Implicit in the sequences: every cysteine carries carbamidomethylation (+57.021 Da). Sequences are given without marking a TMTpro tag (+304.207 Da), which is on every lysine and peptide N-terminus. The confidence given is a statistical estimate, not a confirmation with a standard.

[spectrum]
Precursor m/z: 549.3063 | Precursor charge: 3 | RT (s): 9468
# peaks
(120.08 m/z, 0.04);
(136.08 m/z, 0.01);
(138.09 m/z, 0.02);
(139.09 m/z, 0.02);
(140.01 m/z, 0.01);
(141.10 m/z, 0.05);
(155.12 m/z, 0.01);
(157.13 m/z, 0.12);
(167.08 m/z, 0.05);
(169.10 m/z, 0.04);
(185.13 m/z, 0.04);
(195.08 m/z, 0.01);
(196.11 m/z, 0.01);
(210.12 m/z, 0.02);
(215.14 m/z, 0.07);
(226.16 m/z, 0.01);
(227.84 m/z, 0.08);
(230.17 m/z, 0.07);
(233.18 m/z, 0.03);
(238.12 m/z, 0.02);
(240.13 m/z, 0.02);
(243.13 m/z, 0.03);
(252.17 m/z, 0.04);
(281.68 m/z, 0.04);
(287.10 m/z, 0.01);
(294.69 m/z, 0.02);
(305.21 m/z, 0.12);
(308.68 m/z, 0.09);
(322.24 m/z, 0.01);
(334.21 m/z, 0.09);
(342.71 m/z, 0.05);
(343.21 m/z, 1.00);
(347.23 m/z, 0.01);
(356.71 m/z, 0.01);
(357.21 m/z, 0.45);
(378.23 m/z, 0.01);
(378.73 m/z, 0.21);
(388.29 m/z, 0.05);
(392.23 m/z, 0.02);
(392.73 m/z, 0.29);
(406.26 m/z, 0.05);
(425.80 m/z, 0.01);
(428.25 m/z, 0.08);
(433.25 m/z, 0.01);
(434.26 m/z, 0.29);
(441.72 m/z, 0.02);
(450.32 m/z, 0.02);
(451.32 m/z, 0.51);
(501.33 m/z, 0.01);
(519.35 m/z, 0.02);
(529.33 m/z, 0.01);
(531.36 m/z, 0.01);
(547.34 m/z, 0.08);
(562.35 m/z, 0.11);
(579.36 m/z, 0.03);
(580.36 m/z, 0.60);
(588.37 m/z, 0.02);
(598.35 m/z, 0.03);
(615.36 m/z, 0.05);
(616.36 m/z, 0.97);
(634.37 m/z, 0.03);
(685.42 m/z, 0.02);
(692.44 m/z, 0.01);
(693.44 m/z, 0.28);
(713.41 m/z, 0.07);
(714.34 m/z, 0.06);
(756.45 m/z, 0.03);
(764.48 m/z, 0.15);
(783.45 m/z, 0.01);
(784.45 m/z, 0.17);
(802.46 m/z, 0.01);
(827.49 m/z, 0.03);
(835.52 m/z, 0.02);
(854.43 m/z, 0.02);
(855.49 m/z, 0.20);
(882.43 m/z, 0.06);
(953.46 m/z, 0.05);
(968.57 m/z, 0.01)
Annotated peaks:
  451.32 y1+ +K
  226.16 y1++
  580.36 y2+ +E
  693.44 y3+ +L
  347.23 y3++
  764.48 y4+ +A
  835.52 y5+ +A
  434.26 b1+ +E
  547.34 b2+ +L
  714.34 b3+ +S[+79.9663]
  882.43 b5+ +PA
  953.46 b6+ +A
  562.35 y2-H2O+
  281.68 y2-H2O++
  529.33 b2-H2O+
  616.36 b3-H3PO4+
  713.41 b4-H3PO4+
  784.45 b5-H3PO4+
  855.49 b6-H3PO4+
  968.57 b7-H3PO4+
  406.26 a1+
  519.35 a2+
  854.43 a5+
  141.10 int(PA-CO)
  157.13 int(AL-CO)
  169.10 int(PA)
  185.13 int(AL)
  215.14 int(LE-CO)
  240.13 int(PAA)
  243.13 int(LE)
  305.21 intact tag
Match: ELS[+79.9663]PAALEK
Probability correct: 99%
Modified residues: phosphorylation on S3
Chemical formula: C58[13C]14H123N12[15N]4O24P
Monoisotopic mass: 1644.8985 Da
Precursor error: -0.9 ppm
Matched intensity: 57%
Backbone bonds with an ion: 8 of 8
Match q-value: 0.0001
Residues whose order the peaks leave open: none

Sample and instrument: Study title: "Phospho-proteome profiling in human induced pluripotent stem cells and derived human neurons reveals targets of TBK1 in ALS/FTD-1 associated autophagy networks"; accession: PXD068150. Sample species: Homo sapiens. Experimental condition: method: TMTpro 18-plex, Orbitrap HCD MS2. Digestion was done with trypsin. Spectra were acquired by HCD fragmentation.